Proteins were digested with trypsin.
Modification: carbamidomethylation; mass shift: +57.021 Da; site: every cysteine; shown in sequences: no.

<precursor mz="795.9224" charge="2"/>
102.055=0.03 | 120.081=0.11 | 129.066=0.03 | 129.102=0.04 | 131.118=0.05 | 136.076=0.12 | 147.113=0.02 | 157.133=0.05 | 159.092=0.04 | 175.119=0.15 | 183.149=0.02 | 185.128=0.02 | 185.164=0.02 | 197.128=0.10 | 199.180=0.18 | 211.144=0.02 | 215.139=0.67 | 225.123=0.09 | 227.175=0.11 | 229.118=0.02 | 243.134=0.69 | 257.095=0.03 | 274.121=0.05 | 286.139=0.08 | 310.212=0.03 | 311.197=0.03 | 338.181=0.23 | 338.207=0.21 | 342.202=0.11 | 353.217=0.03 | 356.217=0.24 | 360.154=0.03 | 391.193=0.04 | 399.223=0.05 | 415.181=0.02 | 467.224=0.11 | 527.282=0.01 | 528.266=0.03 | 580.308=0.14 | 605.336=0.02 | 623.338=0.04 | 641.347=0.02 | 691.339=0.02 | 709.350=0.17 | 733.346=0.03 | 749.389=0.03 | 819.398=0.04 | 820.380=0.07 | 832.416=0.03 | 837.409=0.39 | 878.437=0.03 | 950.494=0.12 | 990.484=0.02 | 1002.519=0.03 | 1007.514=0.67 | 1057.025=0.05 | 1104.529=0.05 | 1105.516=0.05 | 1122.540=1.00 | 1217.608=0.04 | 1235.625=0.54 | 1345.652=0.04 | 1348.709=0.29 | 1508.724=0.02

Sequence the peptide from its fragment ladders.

Since the precursor at m/z 795.9224 has charge 2+, its neutral mass is 1589.830 Da.

y series, C-terminal residue first, counted from water plus a proton (19.018):
y1 175.119: +156.101 = R
y2 338.181: +163.062 = Y
y3 467.224: +129.043 = E
y4 580.308: +113.084 = L/I
y5 709.350: +129.042 = E
y6 837.409: +128.059 = Q
y7 950.494: +113.085 = L/I
y8 1007.514: +57.020 = G
y9 1122.540: +115.026 = D
y10 1235.625: +113.085 = L/I
y11 1348.709: +113.084 = L/I
From: last y ion; to: whole peptide (MH+); difference: 242.13 = possibly E + L/I, or K + N

Reading the b ions from the N-terminus, with a proton (1.007) as the start:
b2 243.134: +242.127 = possibly E + L/I, or K + N
b3 356.217: +113.083 = L/I
b ion 641.347: +285.130 = possibly E + R, or V + W

These singly charged ions give only part of the sequence: <242.127>LLDGLQELEYR. Leu and Ile weigh the same, so both are written L.

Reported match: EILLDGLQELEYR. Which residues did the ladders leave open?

The gap of 242.127 is EI, calculated 242.127.
Its calculated mass is 1589.830 Da, and the precursor gives 1589.830.

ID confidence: very high, 99%
What each peak is: 102.055 is a1 | 136.076 is Imm-Y | 175.119 is y1 | 199.180 is int. IL-CO | 215.139 is a2 | 225.123 is b2-H2O | 227.175 is int. IL | 229.118 is int. LD | 243.134 is b2 | 286.139 is int. LDG | 338.181 is y2 | 338.207 is b3-H2O | 342.202 is int. LLD | 356.217 is b3 | 399.223 is int. LLDG | 467.224 is y3 | 580.308 is y4 | 623.338 is b6-H2O | 641.347 is b6 | 691.339 is y5-H2O | 709.350 is y5 | 819.398 is y6-H2O | 820.380 is y6-NH3 | 837.409 is y6 | 950.494 is y7 | 990.484 is y8-NH3 | 1007.514 is y8 | 1104.529 is y9-H2O | 1105.516 is y9-NH3 | 1122.540 is y9 | 1217.608 is y10-H2O | 1235.625 is y10 | 1348.709 is y11